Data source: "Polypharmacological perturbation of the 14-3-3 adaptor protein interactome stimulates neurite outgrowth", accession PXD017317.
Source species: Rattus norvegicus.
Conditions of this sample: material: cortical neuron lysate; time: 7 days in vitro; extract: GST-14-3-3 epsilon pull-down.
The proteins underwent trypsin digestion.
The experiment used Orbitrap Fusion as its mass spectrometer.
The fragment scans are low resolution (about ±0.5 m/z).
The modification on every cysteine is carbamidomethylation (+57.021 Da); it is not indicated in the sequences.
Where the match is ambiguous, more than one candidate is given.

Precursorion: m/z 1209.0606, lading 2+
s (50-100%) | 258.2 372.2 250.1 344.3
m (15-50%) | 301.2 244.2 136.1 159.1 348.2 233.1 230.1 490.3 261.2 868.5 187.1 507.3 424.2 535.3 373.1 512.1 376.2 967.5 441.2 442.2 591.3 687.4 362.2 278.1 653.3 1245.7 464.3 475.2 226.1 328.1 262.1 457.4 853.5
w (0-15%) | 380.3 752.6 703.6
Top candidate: AWNYYPYTITEYTCSFLPK, highly likely
Modifications: only the fixed ones
Elemental formula: C116H157N23O32S
Share of listed intensity explained: 46%
Bonds covered: 6 of 18
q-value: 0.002
Source protein: Phosphatidylinositol transfer protein, cytoplasmic 1 (Pitpnc1, A0A8I6A182)
Location: 86-104
Taxon: Rattus norvegicus
Neutral mass: 2416.107 Da
Explained peaks: 244.2 [y2]; 591.3 [y5]; 1245.7 [y10]; 258.2 [b2]; 372.2 [b3]; 535.3 [b4]; 226.1 [y2-H2O]; 230.1 [a2]; 344.3 [a3]; 507.3 [a4]; 136.1 [immonium Y]; 159.1 [immonium W]; 373.1 [b3 isotope]